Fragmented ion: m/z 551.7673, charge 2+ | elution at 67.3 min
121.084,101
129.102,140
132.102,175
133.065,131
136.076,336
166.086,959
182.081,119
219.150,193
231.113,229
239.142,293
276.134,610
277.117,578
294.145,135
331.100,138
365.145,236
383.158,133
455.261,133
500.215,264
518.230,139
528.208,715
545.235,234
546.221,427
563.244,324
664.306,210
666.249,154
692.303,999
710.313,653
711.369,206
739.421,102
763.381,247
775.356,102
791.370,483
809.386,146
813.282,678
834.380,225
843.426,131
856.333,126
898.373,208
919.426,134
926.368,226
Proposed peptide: QPSSYFVQF (0.99)
Mods: none | Chemical formula: C53H71N11O15 | Monoisotopic mass: 1101.5131 Da | Precursor error: +6.3 ppm | Backbone bonds with an ion: 4 of 8 | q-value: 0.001 | Precursor neutral mass: 1101.520 Da | Order taken from the database: Q1-Y5
Peak labels:
136.076: immonium Y
166.086: y(1)
276.134: y(2)-H2O
277.117: y(2)-NH3
294.145: y(2)
383.158: b(4)-NH3
545.235: b(5)-H2O
546.221: b(5)-NH3
563.244: b(5)
692.303: b(6)-H2O
710.313: b(6)
791.370: b(7)-H2O
809.386: b(7)
919.426: b(8)-H2O

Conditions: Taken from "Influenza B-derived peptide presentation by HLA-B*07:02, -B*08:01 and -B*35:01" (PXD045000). Source organism: Homo sapiens. The sample: strain: C1R.B*35:01; material: B-lymphoblastoid cells; genotype: transfected with HLA-B*35:01; treatment: uninfected; extract: HLA class I peptides immunopurified with W6/32 antibody; fraction: pool 6. The peptides went into the measurement without being digested by a protease. Measured on Q Exactive.